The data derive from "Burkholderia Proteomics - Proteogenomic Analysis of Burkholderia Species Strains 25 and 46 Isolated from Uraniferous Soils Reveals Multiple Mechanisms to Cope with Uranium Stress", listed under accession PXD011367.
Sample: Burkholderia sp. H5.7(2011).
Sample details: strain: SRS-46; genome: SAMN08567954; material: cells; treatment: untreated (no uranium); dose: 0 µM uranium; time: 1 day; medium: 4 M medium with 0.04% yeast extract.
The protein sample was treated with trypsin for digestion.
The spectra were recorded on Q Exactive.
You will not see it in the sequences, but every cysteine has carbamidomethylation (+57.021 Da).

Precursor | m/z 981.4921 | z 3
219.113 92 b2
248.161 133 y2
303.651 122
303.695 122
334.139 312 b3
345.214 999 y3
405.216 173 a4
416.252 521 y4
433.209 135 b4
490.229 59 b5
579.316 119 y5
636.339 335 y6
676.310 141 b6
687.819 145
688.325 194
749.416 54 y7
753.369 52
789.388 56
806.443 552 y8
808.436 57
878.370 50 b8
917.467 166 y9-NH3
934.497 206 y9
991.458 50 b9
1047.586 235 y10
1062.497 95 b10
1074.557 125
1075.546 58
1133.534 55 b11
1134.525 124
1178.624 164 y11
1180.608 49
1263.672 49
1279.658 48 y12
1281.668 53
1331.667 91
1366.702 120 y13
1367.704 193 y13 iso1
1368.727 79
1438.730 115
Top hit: FADVGWSDIAATTGLASTMLQGLGYAPTK (99%)
Monoisotopic mass: 2941.4532 Da
Share of listed intensity explained: 77%
Cleavages seen: 21 of 28
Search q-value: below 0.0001
Protein: Glycine/betaine ABC transporter substrate-binding protein (VL15_01000, A0A0J6AB45)
Residues: 34-62
Stretches of unproven order: F1-A2, S7-D8, T12-A16, T28-K29